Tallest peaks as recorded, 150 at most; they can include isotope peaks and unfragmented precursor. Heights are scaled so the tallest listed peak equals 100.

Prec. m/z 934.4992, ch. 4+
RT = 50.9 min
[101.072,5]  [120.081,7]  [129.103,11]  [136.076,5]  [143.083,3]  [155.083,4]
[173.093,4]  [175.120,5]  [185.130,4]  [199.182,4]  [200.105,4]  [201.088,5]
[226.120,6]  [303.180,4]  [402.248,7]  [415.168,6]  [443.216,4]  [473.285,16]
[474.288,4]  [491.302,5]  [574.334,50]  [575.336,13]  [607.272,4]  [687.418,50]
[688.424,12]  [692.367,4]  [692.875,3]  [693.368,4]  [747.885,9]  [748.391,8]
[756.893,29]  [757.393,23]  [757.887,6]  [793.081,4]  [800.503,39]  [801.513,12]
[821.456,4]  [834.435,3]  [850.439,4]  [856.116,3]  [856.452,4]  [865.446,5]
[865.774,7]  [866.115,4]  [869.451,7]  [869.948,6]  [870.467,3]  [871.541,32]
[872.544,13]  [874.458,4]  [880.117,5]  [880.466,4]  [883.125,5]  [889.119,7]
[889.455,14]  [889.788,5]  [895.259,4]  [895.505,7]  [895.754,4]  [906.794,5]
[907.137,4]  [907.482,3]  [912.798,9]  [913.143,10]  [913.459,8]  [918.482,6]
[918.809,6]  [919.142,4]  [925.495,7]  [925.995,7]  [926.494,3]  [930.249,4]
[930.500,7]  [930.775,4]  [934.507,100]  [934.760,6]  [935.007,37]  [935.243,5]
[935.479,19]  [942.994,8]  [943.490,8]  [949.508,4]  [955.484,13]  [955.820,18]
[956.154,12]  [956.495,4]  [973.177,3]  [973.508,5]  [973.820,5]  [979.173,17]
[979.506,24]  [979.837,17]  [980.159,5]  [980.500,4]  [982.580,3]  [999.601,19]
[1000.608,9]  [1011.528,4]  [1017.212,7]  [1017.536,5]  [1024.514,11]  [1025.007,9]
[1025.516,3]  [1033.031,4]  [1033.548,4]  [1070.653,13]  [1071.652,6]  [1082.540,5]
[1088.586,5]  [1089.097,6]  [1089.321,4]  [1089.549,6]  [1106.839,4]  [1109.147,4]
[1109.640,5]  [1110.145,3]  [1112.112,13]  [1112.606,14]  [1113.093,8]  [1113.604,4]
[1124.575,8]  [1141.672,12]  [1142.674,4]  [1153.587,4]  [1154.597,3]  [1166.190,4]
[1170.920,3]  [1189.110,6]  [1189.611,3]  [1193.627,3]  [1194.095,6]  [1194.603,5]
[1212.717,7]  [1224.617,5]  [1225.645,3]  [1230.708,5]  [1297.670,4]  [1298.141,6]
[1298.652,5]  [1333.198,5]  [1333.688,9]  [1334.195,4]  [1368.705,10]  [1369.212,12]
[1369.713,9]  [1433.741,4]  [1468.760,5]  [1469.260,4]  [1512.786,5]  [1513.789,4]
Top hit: EAIELHKKEFGTEPGAFYKEAFAAAQALLTAVQR
Posterior probability: 99%
Modifications: none; Elemental formula: C171H264N44O50; Intensity explained: 59%; Backbone bonds with an ion: 20 of 33; From protein: High-affinity branched chain amino acid ABC transporter, periplasmic branched chain amino acid-binding protein (DVU_0547, Q72EN0); Location: 287-320; Organism: Nitratidesulfovibrio vulgaris; Measured neutral mass: 3733.968 Da; Order not fixed by the main ion series: E1-A2, I3-E4, L5-K7, K8-T12, P14-A16, K19-F22
Explained peaks:
- 574.33: y5+
- 687.42: y6+
- 800.50: y7+
- 871.54: y8+
- 756.89: b13++
- 979.51: b27+++ iso1
- 757.39: b13++ iso1
- 999.60: y9+
- 955.82: b26+++ iso1
- 979.17: b27+++
- 979.84: b27+++ iso2
- 473.29: y4+
- 889.46: b24+++ iso1
- 1112.61: y21++ iso1
- 955.48: b26+++
- 1070.65: y10+
- 872.54: y8+ iso1
- 1112.11: y21++
- 575.34: y5+ iso1
- 956.15: b26+++ iso2
- 688.42: y6+ iso1
- 1369.21: b25++ iso1
- 801.51: y7+ iso1
- 1141.67: y11+
- 1024.51: b18++
- 1368.71: b25++
- 747.89: b13-H2O++
- 1369.71: b25++ iso2
- 912.80: b25+++
- 1000.61: y9+ iso1
- 1025.01: b18++ iso1
- 943.49: b17++ iso1
- 748.39: b13-H2O++ iso1
- 942.99: b17++
- 889.12: b24+++
- 1212.72: y12+
- 402.25: y3+
- 865.77: b23+++ iso1
- 120.08: immonium F
- 869.45: b16++
- 930.50: parent-NH3++++ iso1
- 869.95: b16++ iso1
- 1071.65: y10+ iso1
- 226.12: int(PGA)
- 101.07: immonium Q
- 175.12: y1+
- 1512.79: b13+
- 865.45: b23+++
- 491.30: y9-H2O++
- 889.79: b24+++ iso2
- 136.08: immonium Y
- 201.09: b2+
- 303.18: y2+
- 1142.67: y11+ iso1
- 200.11: int(AQ)
- 474.29: y4+ iso1
- 1297.67: b23++
- 930.25: parent-NH3++++
- 956.50: b26+++ iso3
- 692.37: b12++
- 1513.79: b13+ iso1
- 443.22: b4+
- 173.09: a2+
- 155.08: int(PG)
- 185.13: int(AI)
- 821.46: b7+
- 866.12: b23+++ iso2
- 1025.52: b18++ iso2
- 143.08: int(AA)
- 982.58: y9-NH3+

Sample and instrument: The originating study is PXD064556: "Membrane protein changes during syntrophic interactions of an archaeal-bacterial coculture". The study's record names Nitratidesulfovibrio vulgaris str. Hildenborough and Methanococcus maripaludis S2. Conditions of this sample: material: whole cells; medium: CCMA medium, anaerobic, 37 °C; time: stationary phase. Proteolysis was carried out with trypsin. Acquisition details: instrument Orbitrap Exploris 480, fragmentation HCD.